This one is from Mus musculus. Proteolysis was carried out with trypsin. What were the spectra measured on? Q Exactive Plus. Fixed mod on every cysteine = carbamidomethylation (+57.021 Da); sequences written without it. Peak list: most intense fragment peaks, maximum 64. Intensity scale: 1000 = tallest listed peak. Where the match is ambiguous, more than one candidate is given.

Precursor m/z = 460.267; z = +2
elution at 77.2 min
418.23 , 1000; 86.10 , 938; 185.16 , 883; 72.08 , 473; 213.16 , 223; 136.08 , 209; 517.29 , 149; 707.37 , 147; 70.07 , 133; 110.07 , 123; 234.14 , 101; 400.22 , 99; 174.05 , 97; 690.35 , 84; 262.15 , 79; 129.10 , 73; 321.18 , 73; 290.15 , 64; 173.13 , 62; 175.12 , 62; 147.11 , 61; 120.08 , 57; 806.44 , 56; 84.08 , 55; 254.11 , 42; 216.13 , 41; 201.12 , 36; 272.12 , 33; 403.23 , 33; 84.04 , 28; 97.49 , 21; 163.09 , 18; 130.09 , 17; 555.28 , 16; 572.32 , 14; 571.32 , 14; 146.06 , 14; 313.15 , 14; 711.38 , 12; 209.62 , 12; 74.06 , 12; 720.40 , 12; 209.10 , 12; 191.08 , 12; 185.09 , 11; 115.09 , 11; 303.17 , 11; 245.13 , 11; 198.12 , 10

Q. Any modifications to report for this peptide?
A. Yes. Modification list: oxidation to kynurenine on W3.

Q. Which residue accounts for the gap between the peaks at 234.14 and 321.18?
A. A difference of 87.04 is observed; it matches serine (S), residue mass 87.03.

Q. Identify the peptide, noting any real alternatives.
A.
#1 LVW[+3.9949]VPSSK	90%

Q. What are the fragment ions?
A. 70.07: P immonium, 72.08: V immonium, 84.08: K-NH3 immonium, 86.10: L/I immonium, 129.10: y1-H2O, 130.09: y1-NH3, 147.11: y1, 185.09: int(PS), 185.16: a2, 209.62: y4 2+, 213.16: b2, 216.13: y2-H2O, 234.14: y2, 254.11: int(PSS-H2O), 262.15: int(VW[+3.9949]-CO), 272.12: int(PSS), 290.15: int(VW[+3.9949]), 303.17: y3-H2O, 321.18: y3, 400.22: y4-H2O, 403.23: b3, 418.23: y4, 517.29: y5, 690.35: y6-NH3, 707.37: y6, 806.44: y7